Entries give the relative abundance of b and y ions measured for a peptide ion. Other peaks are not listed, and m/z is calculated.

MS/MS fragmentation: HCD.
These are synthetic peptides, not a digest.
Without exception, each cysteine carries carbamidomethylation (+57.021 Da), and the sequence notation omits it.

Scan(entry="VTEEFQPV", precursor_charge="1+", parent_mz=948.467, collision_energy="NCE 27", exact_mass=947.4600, productMz=np.array([118.0863, 201.1234, 215.1390, 330.1660, 343.1976, 459.2086, 490.2660, 606.2770, 734.3356, 831.3883]), height=np.array([140, 150, 639, 190, 210, 919, 30, 679, 999, 50]), assignment=["y1", "b2", "y2", "b3", "y3", "b4", "y4", "b5", "b6", "b7"])

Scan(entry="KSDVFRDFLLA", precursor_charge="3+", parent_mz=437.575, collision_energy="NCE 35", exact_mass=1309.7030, productMz=np.array([203.1390, 216.1343, 331.1612, 367.2032, 367.7134, 424.7167, 430.2296, 498.2509, 554.7929, 611.3350, 733.3992, 848.4261, 995.4945, 1108.5786]), height=np.array([467, 81, 129, 32, 16, 822, 32, 999, 596, 32, 32, 64, 177, 48]), assignment=["y2", "b2", "b3", "b6²⁺", "y6²⁺", "b7²⁺", "b4", "b8²⁺", "b9²⁺", "b10²⁺", "b6", "b7", "b8", "b9"])

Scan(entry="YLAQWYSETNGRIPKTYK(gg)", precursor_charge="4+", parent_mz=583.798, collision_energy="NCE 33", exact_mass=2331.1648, productMz=np.array([261.1557, 277.1547, 348.1918, 424.2191, 476.2504, 525.2667, 595.8356, 646.3595, 653.3617, 662.3297, 710.8808, 750.4145, 754.3968, 835.9285, 928.9681, 1190.6641]), height=np.array([400, 480, 110, 270, 140, 130, 100, 310, 40, 220, 220, 210, 999, 440, 300, 50]), assignment=["y1", "b2", "b3", "y2", "b4", "y3", "y9²⁺", "y10²⁺", "y4", "b5", "y11²⁺", "y5", "y12²⁺", "y13²⁺", "y14²⁺", "y9"])

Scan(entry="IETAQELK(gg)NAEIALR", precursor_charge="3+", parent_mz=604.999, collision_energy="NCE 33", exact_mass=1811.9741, productMz=np.array([175.1190, 243.1339, 288.2030, 344.1816, 359.2401, 415.2187, 472.3242, 514.7960, 543.2773, 571.3380, 601.3668, 635.8593, 672.4039, 699.8886, 735.4072, 785.4039, 785.9310, 786.4468, 850.4523, 1028.5847, 1141.6688, 1270.7114, 1398.7699]), height=np.array([240, 719, 130, 120, 529, 40, 569, 150, 100, 110, 599, 30, 480, 50, 90, 90, 150, 999, 50, 340, 180, 170, 30]), assignment=["y1", "b2", "y2", "b3", "y3", "b4", "y4", "y8²⁺", "b5", "y9²⁺", "y5", "y10²⁺", "y6", "y11²⁺", "y12²⁺", "b7", "y13²⁺", "y7", "y14²⁺", "y8", "y9", "y10", "y11"])

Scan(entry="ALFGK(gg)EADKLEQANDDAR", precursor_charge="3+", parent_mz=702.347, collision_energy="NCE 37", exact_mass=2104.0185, productMz=np.array([175.1190, 185.1284, 246.1561, 361.1830, 476.2100, 580.2888, 590.2529, 631.3562, 661.2900, 673.3207, 737.8420, 789.3486, 858.9110, 887.4218, 918.3912, 960.9559, 1031.4752, 1159.5702, 1274.5972, 1345.6343, 1474.6769]), height=np.array([250, 390, 999, 360, 80, 50, 300, 30, 559, 80, 80, 400, 50, 110, 699, 60, 460, 260, 170, 160, 80]), assignment=["y1", "b2", "y2", "y3", "y4", "y10²⁺", "y5", "b5", "y6", "y12²⁺", "y13²⁺", "y7", "y14²⁺", "y15²⁺", "y8", "y16²⁺", "y9", "y10", "y11", "y12", "y13"])

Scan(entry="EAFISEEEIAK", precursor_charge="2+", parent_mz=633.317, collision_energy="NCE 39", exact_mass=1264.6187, productMz=np.array([147.1128, 201.0870, 218.1499, 331.2340, 348.1554, 460.2766, 589.3192, 718.3618, 805.3938, 918.4778, 1065.5463]), height=np.array([230, 909, 440, 330, 190, 200, 170, 140, 999, 210, 50]), assignment=["y1", "b2", "y2", "y3", "b3", "y4", "y5", "y6", "y7", "y8", "y9"])

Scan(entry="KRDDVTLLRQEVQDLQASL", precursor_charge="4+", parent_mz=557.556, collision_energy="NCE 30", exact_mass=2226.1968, productMz=np.array([132.1019, 219.1339, 258.1323, 290.1711, 307.6665, 358.1903, 414.7323, 452.2528, 471.2744, 485.2756, 515.2573, 527.9617, 549.3250, 566.3041, 603.9988, 613.3542, 614.3256, 646.6849, 670.3640, 677.8755, 699.3747, 715.3734, 727.4097, 791.4390, 848.9525, 905.4945, 969.5238, 1005.0424]), height=np.array([380, 519, 30, 60, 10, 30, 40, 70, 30, 60, 30, 110, 40, 999, 100, 30, 20, 100, 210, 160, 40, 10, 260, 180, 859, 340, 90, 20]), assignment=["y1", "y2", "b4²⁺", "y3", "b5²⁺", "b6²⁺", "b7²⁺", "b11³⁺", "b8²⁺", "b12³⁺", "b4", "b13³⁺", "b9²⁺", "b14³⁺", "b15³⁺", "b10²⁺", "b5", "b16³⁺", "b17³⁺", "b11²⁺", "b18³⁺", "b6", "b12²⁺", "b13²⁺", "b14²⁺", "b15²⁺", "b16²⁺", "b17²⁺"])

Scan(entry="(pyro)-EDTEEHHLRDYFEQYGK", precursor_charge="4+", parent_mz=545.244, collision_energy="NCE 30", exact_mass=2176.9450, productMz=np.array([147.1128, 184.1024, 204.1343, 227.0663, 248.1317, 328.1139, 367.1976, 386.1872, 415.5145, 430.6621, 457.1565, 467.7189, 469.8690, 485.9054, 495.2562, 518.8918, 525.2324, 531.5917, 561.9060, 574.6059, 603.2829, 604.5922, 617.6201, 622.7682, 624.2988, 651.3026, 659.8250, 689.6450, 704.2998, 723.2580, 728.3544, 771.3672, 777.8340, 796.8839, 842.3553, 860.3170, 861.4052, 906.3846, 934.4305]), height=np.array([340, 50, 729, 390, 70, 190, 999, 20, 100, 30, 40, 20, 90, 130, 450, 50, 30, 420, 350, 480, 80, 70, 609, 430, 360, 909, 230, 230, 759, 50, 350, 80, 470, 60, 509, 30, 60, 170, 40]), assignment=["y1", "y3²⁺", "y2", "b2", "y4²⁺", "b3", "y3", "y6²⁺", "b10³⁺", "b7²⁺", "b4", "y7²⁺", "b11³⁺", "y11³⁺", "y4", "b12³⁺", "y8²⁺", "y12³⁺", "b13³⁺", "y13³⁺", "y9²⁺", "b14³⁺", "y14³⁺", "b10²⁺", "y5", "y15³⁺", "y10²⁺", "y16³⁺", "b11²⁺", "b6", "y11²⁺", "y6", "b12²⁺", "y12²⁺", "b13²⁺", "b7", "y13²⁺", "b14²⁺", "y7"])

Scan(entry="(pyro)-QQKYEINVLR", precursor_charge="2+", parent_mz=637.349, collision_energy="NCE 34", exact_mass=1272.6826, productMz=np.array([175.1190, 240.0979, 288.2030, 368.1928, 387.2714, 501.3144, 517.8033, 531.2562, 614.3984, 660.2988, 743.4410, 773.3828, 887.4258, 906.5043, 986.4942, 1034.5994]), height=np.array([260, 110, 140, 80, 100, 410, 250, 350, 549, 140, 999, 40, 20, 999, 20, 120]), assignment=["y1", "b2", "y2", "b3", "y3", "y4", "y8²⁺", "b4", "y5", "b5", "y6", "b6", "b7", "y7", "b8", "y8"])